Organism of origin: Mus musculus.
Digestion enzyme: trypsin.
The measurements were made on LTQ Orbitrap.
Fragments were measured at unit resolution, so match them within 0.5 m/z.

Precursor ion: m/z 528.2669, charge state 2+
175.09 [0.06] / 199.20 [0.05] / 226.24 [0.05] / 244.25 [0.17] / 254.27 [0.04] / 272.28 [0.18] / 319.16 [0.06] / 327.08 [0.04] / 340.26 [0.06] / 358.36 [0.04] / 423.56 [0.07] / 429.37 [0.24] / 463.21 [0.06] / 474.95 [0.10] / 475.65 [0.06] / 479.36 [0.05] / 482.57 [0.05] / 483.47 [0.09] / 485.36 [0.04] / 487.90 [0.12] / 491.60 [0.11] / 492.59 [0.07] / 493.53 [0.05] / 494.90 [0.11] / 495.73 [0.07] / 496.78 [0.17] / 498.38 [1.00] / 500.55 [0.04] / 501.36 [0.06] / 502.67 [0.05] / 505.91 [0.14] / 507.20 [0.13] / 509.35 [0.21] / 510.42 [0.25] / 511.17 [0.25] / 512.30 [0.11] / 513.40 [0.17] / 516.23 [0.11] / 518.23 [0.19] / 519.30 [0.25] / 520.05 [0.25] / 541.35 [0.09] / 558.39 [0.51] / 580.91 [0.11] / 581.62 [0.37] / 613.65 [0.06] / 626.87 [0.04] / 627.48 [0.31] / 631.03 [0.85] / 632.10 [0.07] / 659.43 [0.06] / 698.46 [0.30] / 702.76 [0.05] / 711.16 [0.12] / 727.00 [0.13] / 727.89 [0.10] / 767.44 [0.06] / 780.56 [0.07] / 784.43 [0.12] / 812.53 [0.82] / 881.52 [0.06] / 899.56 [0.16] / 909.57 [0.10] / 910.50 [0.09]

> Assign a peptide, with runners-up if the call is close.
[+57.0215]-VSNAEPEPR (prob. 85%); else something else (prob. 15%)

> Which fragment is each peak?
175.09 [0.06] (y1) / 199.20 [0.05] (none) / 226.24 [0.05] (b2-18) / 244.25 [0.17] (b2) / 254.27 [0.04] (y2-18) / 272.28 [0.18] (y2) / 319.16 [0.06] (none) / 327.08 [0.04] (none) / 340.26 [0.06] (b3-18) / 358.36 [0.04] (b3) / 423.56 [0.07] (none) / 429.37 [0.24] (b4) / 463.21 [0.06] (none) / 474.95 [0.10] (none) / 475.65 [0.06] (none) / 479.36 [0.05] (none) / 482.57 [0.05] (none) / 483.47 [0.09] (none) / 485.36 [0.04] (none) / 487.90 [0.12] (none) / 491.60 [0.11] (none) / 492.59 [0.07] (none) / 493.53 [0.05] (none) / 494.90 [0.11] (none) / 495.73 [0.07] (none) / 496.78 [0.17] (none) / 498.38 [1.00] (y4) / 500.55 [0.04] (none) / 501.36 [0.06] (none) / 502.67 [0.05] (none) / 505.91 [0.14] (none) / 507.20 [0.13] (none) / 509.35 [0.21] (none) / 510.42 [0.25] (none) / 511.17 [0.25] (none) / 512.30 [0.11] (none) / 513.40 [0.17] (none) / 516.23 [0.11] (none) / 518.23 [0.19] (none) / 519.30 [0.25] (prec-18^2+) / 520.05 [0.25] (none) / 541.35 [0.09] (b5-17) / 558.39 [0.51] (b5) / 580.91 [0.11] (none) / 581.62 [0.37] (none) / 613.65 [0.06] (none) / 626.87 [0.04] (none) / 627.48 [0.31] (y5) / 631.03 [0.85] (none) / 632.10 [0.07] (none) / 659.43 [0.06] (none) / 698.46 [0.30] (y6) / 702.76 [0.05] (none) / 711.16 [0.12] (none) / 727.00 [0.13] (none) / 727.89 [0.10] (none) / 767.44 [0.06] (b7-17) / 780.56 [0.07] (none) / 784.43 [0.12] (b7) / 812.53 [0.82] (y7) / 881.52 [0.06] (none) / 899.56 [0.16] (y8) / 909.57 [0.10] (none) / 910.50 [0.09] (none)

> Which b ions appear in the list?
b2, b3, b4, b5 and b7.

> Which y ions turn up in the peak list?
y1, y2, y4, y5, y6, y7 and y8.

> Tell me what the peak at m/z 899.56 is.
The ion y8 accounts for m/z 899.56: the last 8 residues (SNAEPEPR), charge 1+.